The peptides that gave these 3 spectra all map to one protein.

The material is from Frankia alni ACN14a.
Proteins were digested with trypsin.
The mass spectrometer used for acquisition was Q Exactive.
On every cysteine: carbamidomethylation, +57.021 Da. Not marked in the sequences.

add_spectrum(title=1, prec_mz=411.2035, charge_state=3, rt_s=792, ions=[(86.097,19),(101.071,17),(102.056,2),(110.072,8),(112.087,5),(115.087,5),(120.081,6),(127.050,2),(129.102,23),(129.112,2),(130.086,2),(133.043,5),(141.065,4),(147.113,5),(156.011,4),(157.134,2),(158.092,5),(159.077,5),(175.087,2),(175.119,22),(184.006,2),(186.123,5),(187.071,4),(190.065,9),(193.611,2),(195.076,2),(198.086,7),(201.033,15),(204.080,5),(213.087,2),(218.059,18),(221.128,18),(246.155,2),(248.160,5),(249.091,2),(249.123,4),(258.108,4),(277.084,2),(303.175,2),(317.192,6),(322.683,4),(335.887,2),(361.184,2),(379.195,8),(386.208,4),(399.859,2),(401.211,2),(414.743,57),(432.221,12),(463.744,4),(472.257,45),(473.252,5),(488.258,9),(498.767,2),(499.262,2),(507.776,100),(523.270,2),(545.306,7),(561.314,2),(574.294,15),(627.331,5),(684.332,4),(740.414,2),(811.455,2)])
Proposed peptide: GCADALRGQGAR, firm
Peaks accounted for: 175.119 (y1), 246.155 (y2), 303.175 (y3), 488.258 (y5), 322.683 (y6^2), 414.743 (y8^2), 472.257 (y9^2), 507.776 (y10^2), 218.059 (b2), 158.092 (y1-NH3), 627.331 (y6-NH3), 740.414 (y7-NH3), 811.455 (y8-NH3), 463.744 (y9-NH3^2), 498.767 (y10-H2O^2), 499.262 (y10-NH3^2), 190.065 (a2), 159.077 (internal AD-CO), 187.071 (internal AD), 258.108 (internal ADA), 86.097 (Imm-L/I), 101.071 (Imm-Q), 112.087 (Imm-R-NH3), 129.112 (Imm-R), 133.043 (Imm-C(cam))

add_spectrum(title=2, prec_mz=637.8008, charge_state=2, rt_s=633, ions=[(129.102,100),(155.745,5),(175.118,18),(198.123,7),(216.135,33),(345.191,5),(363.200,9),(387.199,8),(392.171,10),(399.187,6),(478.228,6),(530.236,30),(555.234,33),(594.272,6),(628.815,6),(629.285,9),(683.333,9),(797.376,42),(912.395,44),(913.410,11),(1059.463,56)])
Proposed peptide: SKFDNKYGCR, firm
Peaks accounted for: 175.118 (y1), 392.171 (y3), 555.234 (y4), 683.333 (y5), 797.376 (y6), 399.187 (y6^2), 912.395 (y7), 1059.463 (y8), 530.236 (y8^2), 216.135 (b2), 363.200 (b3), 478.228 (b4), 198.123 (b2-H2O), 345.191 (b3-H2O), 629.285 (parent-NH3^2)

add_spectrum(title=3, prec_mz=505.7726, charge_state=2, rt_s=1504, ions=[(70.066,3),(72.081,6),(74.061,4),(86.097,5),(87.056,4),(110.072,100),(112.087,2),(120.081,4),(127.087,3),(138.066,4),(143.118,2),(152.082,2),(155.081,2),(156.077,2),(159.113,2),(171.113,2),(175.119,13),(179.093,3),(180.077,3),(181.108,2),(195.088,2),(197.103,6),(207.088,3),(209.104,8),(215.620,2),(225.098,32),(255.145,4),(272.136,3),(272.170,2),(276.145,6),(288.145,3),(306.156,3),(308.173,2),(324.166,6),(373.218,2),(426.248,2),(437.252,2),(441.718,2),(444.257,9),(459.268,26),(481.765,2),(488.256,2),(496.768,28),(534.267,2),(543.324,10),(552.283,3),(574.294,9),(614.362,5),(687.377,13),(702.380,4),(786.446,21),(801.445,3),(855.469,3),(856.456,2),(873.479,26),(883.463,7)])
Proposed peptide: HSVIDGLNR, firm
Peaks accounted for: 175.119 (y1), 459.268 (y4), 574.294 (y5), 687.377 (y6), 786.446 (y7), 873.479 (y8), 225.098 (b2), 324.166 (b3), 437.252 (b4), 552.283 (b5), 272.136 (y2-NH3), 855.469 (y8-H2O), 856.456 (y8-NH3), 207.088 (b2-H2O), 306.156 (b3-H2O), 534.267 (b5-H2O), 197.103 (a2), 496.768 (parent-H2O^2), 143.118 (internal GL-CO), 171.113 (internal GL), 72.081 (Imm-V), 86.097 (Imm-L/I), 87.056 (Imm-N), 110.072 (Imm-H), 112.087 (Imm-R-NH3)

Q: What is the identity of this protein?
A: Adenosylhomocysteinase (ahcY, Q0RAY6).

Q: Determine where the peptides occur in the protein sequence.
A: SKFDNKYGCR (221-230), HSVIDGLNR (231-239), GCADALRGQGAR (261-272).

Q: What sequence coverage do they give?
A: 31 of 467 amino acid residues (7%).